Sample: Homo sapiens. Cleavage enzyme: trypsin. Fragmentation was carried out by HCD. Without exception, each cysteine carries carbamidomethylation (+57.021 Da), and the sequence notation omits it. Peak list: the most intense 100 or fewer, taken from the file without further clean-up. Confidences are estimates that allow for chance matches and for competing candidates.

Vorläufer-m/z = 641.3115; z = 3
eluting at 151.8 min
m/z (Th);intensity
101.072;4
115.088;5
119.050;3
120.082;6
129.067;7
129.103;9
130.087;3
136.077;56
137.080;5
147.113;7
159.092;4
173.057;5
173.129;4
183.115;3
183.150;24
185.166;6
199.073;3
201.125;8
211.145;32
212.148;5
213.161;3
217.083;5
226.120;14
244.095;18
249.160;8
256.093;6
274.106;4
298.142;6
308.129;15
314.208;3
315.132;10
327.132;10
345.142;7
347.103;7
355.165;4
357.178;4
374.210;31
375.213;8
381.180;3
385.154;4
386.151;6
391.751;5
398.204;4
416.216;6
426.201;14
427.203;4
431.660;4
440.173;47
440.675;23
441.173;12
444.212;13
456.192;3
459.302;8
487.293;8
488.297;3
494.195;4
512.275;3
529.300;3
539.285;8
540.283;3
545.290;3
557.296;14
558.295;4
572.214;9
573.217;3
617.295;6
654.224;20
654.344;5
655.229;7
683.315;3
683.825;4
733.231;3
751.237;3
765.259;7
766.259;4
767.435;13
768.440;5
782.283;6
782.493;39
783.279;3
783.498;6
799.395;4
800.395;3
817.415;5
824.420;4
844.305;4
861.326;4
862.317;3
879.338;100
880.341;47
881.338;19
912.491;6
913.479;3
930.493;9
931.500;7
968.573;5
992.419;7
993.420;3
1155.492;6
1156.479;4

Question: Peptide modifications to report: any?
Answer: Yes. What should be reported: deamidation on Q12.

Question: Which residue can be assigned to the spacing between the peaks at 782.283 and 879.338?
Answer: gap=97.055; residue=proline (P); residue mass=97.053

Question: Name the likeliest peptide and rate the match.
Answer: AGDTVIPLYIPQ[Deamidated]CGECK
Match confidence: 99%
Other possibilities: none in contention

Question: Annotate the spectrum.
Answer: 147.113 y1, 782.283 y6, 879.338 y7, 440.173 y7²⁺, 992.419 y8, 1155.492 y9, 683.315 y11²⁺, 129.067 b2, 244.095 b3, 345.142 b4, 444.212 b5, 557.296 b6, 654.344 b7, 767.435 b8, 930.493 b9, 129.103 y1-H2O, 130.087 y1-NH3, 765.259 y6-NH3, 861.326 y7-H2O, 862.317 y7-NH3, 431.660 y7-NH3²⁺, 327.132 b4-H2O, 426.201 b5-H2O, 539.285 b6-H2O, 912.491 b9-H2O, 101.072 a2, 416.216 a5, 529.300 a6, 173.057 int(GD), 173.129 int(TV-CO), 183.115 int(TV-H2O), 183.150 int(IP-CO), 185.166 int(VI-CO), 199.073 int(DT-H2O), 201.125 int(TV), 211.145 int(IP), 213.161 int(VI), 217.083 int(DT), 256.093 int(GDT-H2O), 274.106 int(GDT), 314.208 int(TVI), 347.103 int(Q[Deamidated]CG), 374.210 int(PLY), 487.293 int(IPLY), 733.231 int(PQ[Deamidated]CGEC), 136.077 Imm-Y, 137.080 Imm-Y M+1, 212.148 int(IP) M+1, 375.213 int(PLY) M+1, 427.203 b5-H2O M+1, 440.675 y7²⁺ M+1, 441.173 y7²⁺ M+2, 488.297 int(IPLY) M+1, 558.295 b6 M+1, 766.259 y6-NH3 M+1, 768.440 b8 M+1, 880.341 y7 M+1, 881.338 y7 M+2, 931.500 b9 M+1, 993.420 y8 M+1

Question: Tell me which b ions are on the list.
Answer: b2, b3, b4, b5, b6, b7, b8 and b9.

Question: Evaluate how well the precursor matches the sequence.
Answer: m/z (calc) = 641.3060; error = +8.6 ppm.

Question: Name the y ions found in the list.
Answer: y1, y6, y7, y8, y9 and y11.